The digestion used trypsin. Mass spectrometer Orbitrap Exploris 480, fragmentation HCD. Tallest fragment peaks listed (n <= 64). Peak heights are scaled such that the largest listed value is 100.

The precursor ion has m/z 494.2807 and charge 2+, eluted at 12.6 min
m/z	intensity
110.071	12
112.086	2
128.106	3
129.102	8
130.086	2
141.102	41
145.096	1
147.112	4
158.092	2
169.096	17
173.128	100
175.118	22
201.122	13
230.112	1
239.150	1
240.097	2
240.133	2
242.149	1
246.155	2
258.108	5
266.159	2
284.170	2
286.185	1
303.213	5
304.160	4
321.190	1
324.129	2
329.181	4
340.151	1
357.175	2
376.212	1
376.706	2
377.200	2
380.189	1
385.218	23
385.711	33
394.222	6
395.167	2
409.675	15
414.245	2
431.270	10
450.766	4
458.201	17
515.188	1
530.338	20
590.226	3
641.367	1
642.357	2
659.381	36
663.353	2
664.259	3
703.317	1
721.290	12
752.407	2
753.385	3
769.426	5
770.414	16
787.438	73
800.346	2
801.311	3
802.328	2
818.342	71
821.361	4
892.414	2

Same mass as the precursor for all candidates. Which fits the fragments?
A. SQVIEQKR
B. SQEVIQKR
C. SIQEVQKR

C. The b and y ion matches total 4 for A, 4 for B and 10 for C.

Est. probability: 99%
Assigned peaks: [(112.086, "imm. R-NH3"), (158.092, "y(1)-NH3"), (173.128, "a(2)"), (175.118, "y(1)"), (201.122, "b(2)"), (230.112, "int(QE-CO)"), (240.097, "int(QE-H2O)"), (242.149, "int(IQ)"), (258.108, "int(QE)"), (286.185, "y(2)-NH3"), (303.213, "y(2)"), (321.190, "y(5)-H2O++"), (329.181, "b(3)"), (357.175, "int(QEV)"), (385.218, "y(6)-H2O++"), (385.711, "y(6)-NH3++"), (394.222, "y(6)++"), (414.245, "y(3)-NH3"), (431.270, "y(3)"), (450.766, "y(7)++"), (530.338, "y(4)"), (641.367, "y(5)-H2O"), (642.357, "y(5)-NH3"), (659.381, "y(5)"), (769.426, "y(6)-H2O"), (770.414, "y(6)-NH3"), (787.438, "y(6)")]